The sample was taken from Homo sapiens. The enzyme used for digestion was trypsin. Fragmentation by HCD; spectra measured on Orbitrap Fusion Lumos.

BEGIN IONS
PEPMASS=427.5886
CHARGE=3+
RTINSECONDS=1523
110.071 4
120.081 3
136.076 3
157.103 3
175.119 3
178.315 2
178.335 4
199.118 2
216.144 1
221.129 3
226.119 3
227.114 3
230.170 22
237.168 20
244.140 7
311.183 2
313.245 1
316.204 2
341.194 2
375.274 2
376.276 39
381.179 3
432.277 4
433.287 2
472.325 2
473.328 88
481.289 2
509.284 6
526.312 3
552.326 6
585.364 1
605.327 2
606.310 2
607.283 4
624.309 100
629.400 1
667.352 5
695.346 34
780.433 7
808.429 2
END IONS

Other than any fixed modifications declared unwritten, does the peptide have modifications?
Yes (a TMT 6/10/11-plex tag on K10).

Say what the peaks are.
376.276	y1
473.328	y2
237.168	y2^2+
244.140	b2
341.194	b3
509.284	b5
624.309	b6
695.346	b7
808.429	b8
227.114	b2-NH3
607.283	b6-NH3
216.144	a2
481.289	a5
667.352	a7
780.433	a8
381.179	int. PPAD
230.170	cleaved tag

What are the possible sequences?
RSPPADAIPK(+229.16) [99%]

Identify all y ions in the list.
y1 and y2.

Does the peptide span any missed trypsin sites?
1 missed: after R1.

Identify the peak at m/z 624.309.
The peak at m/z 624.309 is assigned to b6, which represents the first 6 residues (RSPPAD), charge 1+.

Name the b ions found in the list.
b2, b3, b5, b6, b7 and b8.